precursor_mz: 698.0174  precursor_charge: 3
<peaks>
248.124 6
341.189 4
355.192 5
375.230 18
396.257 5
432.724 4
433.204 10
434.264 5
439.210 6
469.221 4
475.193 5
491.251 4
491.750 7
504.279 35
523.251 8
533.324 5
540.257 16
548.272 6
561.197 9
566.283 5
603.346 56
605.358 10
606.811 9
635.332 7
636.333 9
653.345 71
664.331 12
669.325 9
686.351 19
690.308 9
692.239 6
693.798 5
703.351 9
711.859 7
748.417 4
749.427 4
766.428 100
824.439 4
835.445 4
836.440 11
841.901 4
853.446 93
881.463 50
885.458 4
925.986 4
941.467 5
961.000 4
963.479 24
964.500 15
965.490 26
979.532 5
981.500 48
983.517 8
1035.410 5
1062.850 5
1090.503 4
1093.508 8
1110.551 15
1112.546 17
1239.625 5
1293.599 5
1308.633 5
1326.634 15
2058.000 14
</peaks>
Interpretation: HVAMTLLDTEQSYVESLR [high, 99%]
Mods: none; Monoisotopic mass: 2091.0307 Da; Precursor error: -0.1 ppm; Matched intensity: 66%; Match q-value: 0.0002; Source protein: Rho guanine nucleotide exchange factor 17 (ARHGEF17, Q96PE2); Residues whose order the peaks leave open: H1-M4, S16-R18
Peak labels: 375.230 y3; 439.210 b4; 491.251 y8^2; 491.750 b9^2; 504.279 y4; 540.257 b5; 603.346 y5; 635.332 b6-H2O; 653.345 b6; 748.417 b7-H2O; 766.428 b7; 835.445 y7-H2O; 853.446 y7; 881.463 b8; 963.479 y8-H2O; 964.500 b9-H2O; 981.500 y8; 1093.508 y9-NH3; 1110.551 y9; 1239.625 b11; 1308.633 b12-H2O; 1326.634 b12

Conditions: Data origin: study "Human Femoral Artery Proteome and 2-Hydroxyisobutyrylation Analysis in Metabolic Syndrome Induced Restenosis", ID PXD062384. Sample organism: Homo sapiens. Protease used: trypsin. What were the spectra measured on? timsTOF Pro. Fragments with a clear isotope pattern were recalculated as singly charged ions.